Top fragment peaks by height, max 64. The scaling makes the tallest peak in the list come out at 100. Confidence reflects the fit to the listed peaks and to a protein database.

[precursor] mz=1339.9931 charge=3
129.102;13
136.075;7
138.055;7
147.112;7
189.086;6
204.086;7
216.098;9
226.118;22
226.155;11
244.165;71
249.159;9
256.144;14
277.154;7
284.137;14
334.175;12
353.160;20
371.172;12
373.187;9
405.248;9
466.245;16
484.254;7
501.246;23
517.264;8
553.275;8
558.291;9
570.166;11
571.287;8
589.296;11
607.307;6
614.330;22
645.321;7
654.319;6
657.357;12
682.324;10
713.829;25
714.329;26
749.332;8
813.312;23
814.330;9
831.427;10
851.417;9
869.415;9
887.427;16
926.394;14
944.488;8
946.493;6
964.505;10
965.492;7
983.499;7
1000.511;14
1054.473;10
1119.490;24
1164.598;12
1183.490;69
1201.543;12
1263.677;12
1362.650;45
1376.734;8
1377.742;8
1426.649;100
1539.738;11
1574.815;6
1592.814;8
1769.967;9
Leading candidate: YLGVSSPFLAEVLSEPWSLSTSQIPQFQIC(+57.02)M(+15.99)FDPK
Confidence: 0.99
Molecular formula: C185H277N41O55S2 | Share of listed intensity explained: 73% | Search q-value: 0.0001 | Protein: Carnitine O-palmitoyltransferase 1, muscle isoform (Cpt1b, Q924X2) | Position in protein: 666-700
Fragment ions: 147.112 y1, 244.165 y2, 813.312 y6, 926.394 y7, 1054.473 y8, 1201.543 y9, 1426.649 y11, 713.829 y11^2, 1539.738 y12, 277.154 b2, 334.175 b3, 607.307 b6, 851.417 b8, 964.505 b9, 1164.598 b11, 1263.677 b12, 1376.734 b13, 1592.814 b15, 129.102 y1-18, 226.155 y2-18, 1362.650 y11-64, 869.415 y14-17^2, 589.296 b6-18, 946.493 b9-18, 1574.815 b15-18, 249.159 a2, 189.086 int ST, 216.098 int SQ, 226.118 int PQ, 256.144 int PW-28, 284.137 int PW, 353.160 int PWS-18, 371.172 int PWS, 373.187 int PQF, 484.254 int PWSL, 501.246 int PQFQ, 558.291 int PFLAE, 570.166 int C(+57.02)M(+15.99)FD, 571.287 int PWSLS, 614.330 int PQFQI, 657.357 int PFLAEV, 136.075 imm(Y), 714.329 y11^2+i, 1377.742 b13+i

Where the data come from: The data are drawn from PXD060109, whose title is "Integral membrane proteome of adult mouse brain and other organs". This sample is of Mus musculus origin. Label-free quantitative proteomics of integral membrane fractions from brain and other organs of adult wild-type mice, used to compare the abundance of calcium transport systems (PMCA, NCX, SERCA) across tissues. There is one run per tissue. The sample: genotype: wild type; material: skeletal muscle; extract: integral membrane fraction (carbonate-extracted); time: adult. The enzyme used for digestion was trypsin.